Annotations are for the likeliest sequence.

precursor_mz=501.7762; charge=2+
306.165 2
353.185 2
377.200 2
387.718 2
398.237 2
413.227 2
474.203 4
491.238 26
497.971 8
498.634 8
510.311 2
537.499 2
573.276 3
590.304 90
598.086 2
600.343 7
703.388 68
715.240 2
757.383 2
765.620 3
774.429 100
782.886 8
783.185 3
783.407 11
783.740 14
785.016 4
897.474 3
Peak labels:
| m/z | ion |
|---|---|
| 306.17 | y2 +MR |
| 377.20 | y3 +A |
| 491.24 | y4 +N |
| 590.30 | y5 +V |
| 703.39 | y6 +I |
| 774.43 | y7 +A |
| 387.72 | y7(2+) |
| 474.20 | y4-17 |
| 573.28 | y5-17 |
| 398.24 | int. AIVN |
Best hit: DLAIVNAMR - almost certain
Modifications: none | Mass error: +5.0 ppm | Explained intensity: 78% | Bonds covered: 6 of 8 | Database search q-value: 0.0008 | Protein match: Alpha-amylase (Poli38472_006829, A0A8K1FDE6) | Protein positions: 725-733 | Order not shown by the fragments: D1-L2, M8-R9

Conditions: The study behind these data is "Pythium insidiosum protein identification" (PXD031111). Organism(s): Pythium sp. PV So7. The study profiles the secreted/extracellular proteome (secretome) of the human and animal pathogenic oomycete Pythium insidiosum, strain Pi-S, a clinical isolate. Cell-free culture filtrates from cultures grown at ambient (25 °C) and body (37 °C) temperature were analysed in duplicate to find temperature-responsive secreted proteins. Cleavage enzyme: trypsin. Data acquired on Bruker Daltonics micrOTOF series.